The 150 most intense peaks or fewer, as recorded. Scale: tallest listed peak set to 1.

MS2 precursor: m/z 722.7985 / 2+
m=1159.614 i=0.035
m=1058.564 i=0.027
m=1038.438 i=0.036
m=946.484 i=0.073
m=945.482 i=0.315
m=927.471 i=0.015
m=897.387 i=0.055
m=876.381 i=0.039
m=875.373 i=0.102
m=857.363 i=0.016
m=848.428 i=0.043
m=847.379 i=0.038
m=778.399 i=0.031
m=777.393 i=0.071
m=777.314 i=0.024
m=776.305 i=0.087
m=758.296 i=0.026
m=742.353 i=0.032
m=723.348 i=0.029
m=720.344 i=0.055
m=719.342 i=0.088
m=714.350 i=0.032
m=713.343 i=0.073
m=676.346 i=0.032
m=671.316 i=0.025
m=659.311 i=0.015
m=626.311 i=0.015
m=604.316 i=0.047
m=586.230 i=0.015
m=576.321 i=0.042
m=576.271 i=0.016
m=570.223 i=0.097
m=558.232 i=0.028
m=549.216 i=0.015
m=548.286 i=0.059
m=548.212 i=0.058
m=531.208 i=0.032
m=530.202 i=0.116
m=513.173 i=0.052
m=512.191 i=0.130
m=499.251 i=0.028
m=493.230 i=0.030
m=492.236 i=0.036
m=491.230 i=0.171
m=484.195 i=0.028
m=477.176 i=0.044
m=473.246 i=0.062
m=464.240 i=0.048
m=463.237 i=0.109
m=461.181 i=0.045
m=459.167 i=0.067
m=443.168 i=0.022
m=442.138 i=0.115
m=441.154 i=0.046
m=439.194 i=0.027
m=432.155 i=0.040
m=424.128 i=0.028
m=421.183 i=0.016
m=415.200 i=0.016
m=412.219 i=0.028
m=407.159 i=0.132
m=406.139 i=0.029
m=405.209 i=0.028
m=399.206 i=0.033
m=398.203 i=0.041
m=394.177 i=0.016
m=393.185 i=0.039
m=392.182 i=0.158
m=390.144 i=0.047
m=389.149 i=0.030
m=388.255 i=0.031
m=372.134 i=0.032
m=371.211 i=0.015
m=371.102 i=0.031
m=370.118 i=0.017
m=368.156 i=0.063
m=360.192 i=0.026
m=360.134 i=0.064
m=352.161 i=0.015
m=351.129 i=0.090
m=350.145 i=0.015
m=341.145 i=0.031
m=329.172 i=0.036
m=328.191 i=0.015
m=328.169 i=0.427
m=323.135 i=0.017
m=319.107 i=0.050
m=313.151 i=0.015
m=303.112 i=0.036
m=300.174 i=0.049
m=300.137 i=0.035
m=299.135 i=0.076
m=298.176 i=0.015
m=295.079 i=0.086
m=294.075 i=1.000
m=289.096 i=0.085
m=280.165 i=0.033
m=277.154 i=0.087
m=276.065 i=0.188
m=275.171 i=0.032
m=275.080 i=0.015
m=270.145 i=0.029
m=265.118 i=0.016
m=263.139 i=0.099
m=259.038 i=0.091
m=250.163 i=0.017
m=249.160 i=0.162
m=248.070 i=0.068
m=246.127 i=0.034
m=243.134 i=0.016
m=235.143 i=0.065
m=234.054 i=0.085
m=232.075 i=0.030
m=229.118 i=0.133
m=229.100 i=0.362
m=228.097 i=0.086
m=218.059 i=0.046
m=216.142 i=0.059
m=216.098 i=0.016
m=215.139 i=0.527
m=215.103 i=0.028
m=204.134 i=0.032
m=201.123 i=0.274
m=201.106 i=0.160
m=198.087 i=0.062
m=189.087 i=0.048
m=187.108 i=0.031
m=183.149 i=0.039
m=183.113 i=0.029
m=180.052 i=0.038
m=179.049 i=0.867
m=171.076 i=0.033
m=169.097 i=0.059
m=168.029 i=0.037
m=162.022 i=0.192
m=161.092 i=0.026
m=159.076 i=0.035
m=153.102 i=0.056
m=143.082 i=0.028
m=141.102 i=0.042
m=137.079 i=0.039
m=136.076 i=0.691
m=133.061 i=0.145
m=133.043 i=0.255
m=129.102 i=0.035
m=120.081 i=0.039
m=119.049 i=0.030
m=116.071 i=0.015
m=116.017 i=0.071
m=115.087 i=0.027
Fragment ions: {"179.049": "y1 +C[Carbamidomethyl]", "294.075": "y2 +D", "407.159": "y3 +L", "570.223": "y4 +Y", "897.387": "y7 +PMV", "189.087": "b2 +ST", "406.139": "b4 +GC[Carbamidomethyl]", "477.176": "b5 +A", "548.212": "b6 +A", "776.305": "b8 +PM", "875.373": "b9 +V", "1038.438": "b10 +Y", "276.065": "y2-H2O", "389.149": "y3-H2O", "171.076": "b2-H2O", "228.097": "b3-H2O", "459.167": "b5-H2O", "530.202": "b6-H2O", "758.296": "b8-H2O", "857.363": "b9-H2O", "161.092": "a2", "847.379": "a9", "289.096": "int(GC[Carbamidomethyl]A)", "300.137": "int(APM)", "303.112": "int(C[Carbamidomethyl]AA)", "319.107": "int(TGC[Carbamidomethyl])", "328.169": "int(PMV)", "360.134": "int(GC[Carbamidomethyl]AA)", "390.144": "int(TGC[Carbamidomethyl]A)", "392.182": "int(YLD)", "394.177": "int(MVY)", "399.206": "int(APMV)", "491.230": "int(PMVY)", "604.316": "int(PMVYL)", "719.342": "int(PMVYLD)", "133.043": "C(cam) immonium", "136.076": "Y immonium", "137.079": "Y immonium isotope", "180.052": "y1 isotope", "295.079": "y2 isotope", "329.172": "int(PMV) isotope", "393.185": "int(YLD) isotope", "492.236": "int(PMVY) isotope", "531.208": "b6-H2O isotope", "549.216": "b6 isotope", "720.344": "int(PMVYLD) isotope", "777.314": "b8 isotope", "876.381": "b9 isotope"}
Suggested sequence: STGC[Carbamidomethyl]AAPMVYLDC[Carbamidomethyl]
How sure: firm
Backbone bonds with an ion: 9 of 12
Protein match: Mucin-5B (MUC5B, Q9HC84)
Protein positions: 791-803
Observed mass: 1443.582 Da
Termini: one end was not made by the enzyme
Order not fixed by the main ion series: S1-T2, G3-C4, P7-M8

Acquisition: Sample from Homo sapiens. The study asks whether elexacaftor/tezacaftor/ivacaftor (ETI) modulator therapy shifts the cystic fibrosis sputum proteome toward health. Sputum from people with cystic fibrosis was sampled before and after starting ETI and compared with sputum from healthy volunteers and with repeat samples from patients not eligible for ETI, using label-free proteomics. The sample: material: sputum. Protease for the digest: trypsin. What were the spectra measured on? Q Exactive HF.